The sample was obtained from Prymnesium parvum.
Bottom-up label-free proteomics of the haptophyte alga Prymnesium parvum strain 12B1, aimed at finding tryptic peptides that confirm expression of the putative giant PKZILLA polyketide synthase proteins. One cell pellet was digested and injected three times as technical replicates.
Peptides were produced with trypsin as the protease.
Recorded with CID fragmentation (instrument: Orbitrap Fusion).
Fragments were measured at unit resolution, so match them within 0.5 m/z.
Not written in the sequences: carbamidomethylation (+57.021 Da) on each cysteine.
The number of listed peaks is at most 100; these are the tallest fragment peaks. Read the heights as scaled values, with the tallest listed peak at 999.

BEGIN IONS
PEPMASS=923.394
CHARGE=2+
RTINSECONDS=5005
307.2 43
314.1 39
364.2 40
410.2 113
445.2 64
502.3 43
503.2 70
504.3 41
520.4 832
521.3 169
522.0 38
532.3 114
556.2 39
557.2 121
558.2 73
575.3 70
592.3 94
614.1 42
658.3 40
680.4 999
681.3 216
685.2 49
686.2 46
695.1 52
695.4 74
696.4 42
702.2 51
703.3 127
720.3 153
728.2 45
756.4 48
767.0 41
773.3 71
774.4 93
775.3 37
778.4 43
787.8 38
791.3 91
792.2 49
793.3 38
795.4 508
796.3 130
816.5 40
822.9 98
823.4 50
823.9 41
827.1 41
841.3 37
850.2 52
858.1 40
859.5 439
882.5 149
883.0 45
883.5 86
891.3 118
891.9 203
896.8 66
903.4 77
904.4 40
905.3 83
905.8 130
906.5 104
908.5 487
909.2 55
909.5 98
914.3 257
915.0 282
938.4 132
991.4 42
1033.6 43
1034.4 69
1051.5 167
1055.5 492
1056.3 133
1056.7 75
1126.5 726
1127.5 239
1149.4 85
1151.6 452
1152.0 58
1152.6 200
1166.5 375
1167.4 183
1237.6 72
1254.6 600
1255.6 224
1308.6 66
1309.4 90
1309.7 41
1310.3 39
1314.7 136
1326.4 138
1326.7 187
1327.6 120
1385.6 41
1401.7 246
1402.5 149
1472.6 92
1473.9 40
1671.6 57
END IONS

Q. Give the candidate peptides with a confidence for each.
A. SNGDAFQAM(+15.99)LDCPTFR
Match probability: 99%
Other candidates: -

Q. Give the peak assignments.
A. 445.2 b5, 502.3 y4-H2O, 503.2 y4-NH3, 520.4 y4, 521.3 y4 isotope, 575.3 b6-NH3, 592.3 b6, 680.4 y5, 681.3 y5 isotope, 703.3 b7-NH3, 720.3 b7, 773.3 b8-H2O, 774.4 b8-NH3, 775.3 b8-NH3 isotope, 778.4 y6-NH3, 791.3 b8, 792.2 b8 isotope, 795.4 y6, 796.3 y6 isotope, 822.9 y14++, 908.5 y7, 914.3 precursor-H2O++, 938.4 b9, 1033.6 b10-H2O, 1034.4 b10-NH3, 1051.5 b10, 1055.5 y8, 1056.3 y8 isotope, 1126.5 y9, 1127.5 y9 isotope, 1149.4 b11-NH3, 1166.5 b11, 1167.4 b11 isotope, 1237.6 y10-NH3, 1254.6 y10, 1255.6 y10 isotope, 1308.6 b12-H2O, 1326.7 b12, 1327.6 b12 isotope, 1401.7 y11, 1402.5 y11 isotope, 1472.6 y12, 1671.6 b15

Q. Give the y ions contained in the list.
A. y4, y5, y6, y7, y8, y9, y10, y11, y12 and y14.

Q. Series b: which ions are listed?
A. b5, b6, b7, b8, b9, b10, b11, b12 and b15.